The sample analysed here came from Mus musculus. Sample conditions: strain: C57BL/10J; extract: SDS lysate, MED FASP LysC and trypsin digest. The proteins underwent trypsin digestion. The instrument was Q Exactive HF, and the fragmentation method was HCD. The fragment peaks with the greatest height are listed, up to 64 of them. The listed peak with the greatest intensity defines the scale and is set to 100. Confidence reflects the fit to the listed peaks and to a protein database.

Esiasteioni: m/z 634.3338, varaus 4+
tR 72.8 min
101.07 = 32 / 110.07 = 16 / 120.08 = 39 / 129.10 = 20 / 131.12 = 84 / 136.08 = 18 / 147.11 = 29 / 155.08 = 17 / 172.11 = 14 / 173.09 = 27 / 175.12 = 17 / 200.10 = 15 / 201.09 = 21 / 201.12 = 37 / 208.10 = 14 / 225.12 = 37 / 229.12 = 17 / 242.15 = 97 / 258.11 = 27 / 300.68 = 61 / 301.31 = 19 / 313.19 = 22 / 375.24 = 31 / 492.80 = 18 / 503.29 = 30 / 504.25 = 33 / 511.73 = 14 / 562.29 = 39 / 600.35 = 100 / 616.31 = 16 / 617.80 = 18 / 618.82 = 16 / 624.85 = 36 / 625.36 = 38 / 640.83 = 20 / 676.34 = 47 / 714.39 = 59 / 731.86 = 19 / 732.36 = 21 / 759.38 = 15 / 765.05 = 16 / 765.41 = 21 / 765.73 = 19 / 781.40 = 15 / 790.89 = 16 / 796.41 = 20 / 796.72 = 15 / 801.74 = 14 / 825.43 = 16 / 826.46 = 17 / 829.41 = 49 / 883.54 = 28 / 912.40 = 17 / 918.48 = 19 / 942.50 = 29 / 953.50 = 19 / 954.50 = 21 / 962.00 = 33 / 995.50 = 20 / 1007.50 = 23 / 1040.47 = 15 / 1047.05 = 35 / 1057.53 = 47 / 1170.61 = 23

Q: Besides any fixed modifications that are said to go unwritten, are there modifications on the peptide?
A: None to report.

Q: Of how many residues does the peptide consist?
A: 22 residues.

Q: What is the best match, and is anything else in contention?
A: LQAEGLSPRFHQLDIDNPQSIR
Probability: 99%
Competing matches: none

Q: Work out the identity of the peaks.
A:
mz,ion
101.07,imm(Q)
110.07,imm(H)
120.08,imm(F)
172.11,int. QA-CO
173.09,int. AE-CO
175.12,y1
200.10,int. QA
201.09,int. AE
201.12,int. LS
225.12,b2-NH3
229.12,int. LD
242.15,b2
258.11,int. AEG
300.68,y5++
313.19,b3
375.24,y3
503.29,y4
600.35,y5
640.83,y11-H2O++
714.39,y6
765.05,y20+++
829.41,y7
918.48,y15++
942.50,y8
962.00,y16++
1007.50,b18-H2O++
1047.05,y18++
1057.53,y9
1170.61,y10

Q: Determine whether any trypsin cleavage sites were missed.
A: missed=1; after R9.

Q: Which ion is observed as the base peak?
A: Ion y5 is the peak at m/z 600.35: the last 5 residues (PQSIR), charge 1+.

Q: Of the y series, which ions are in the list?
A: y1, y3, y4, y5, y6, y7, y8, y9, y10, y15, y16, y18 and y20.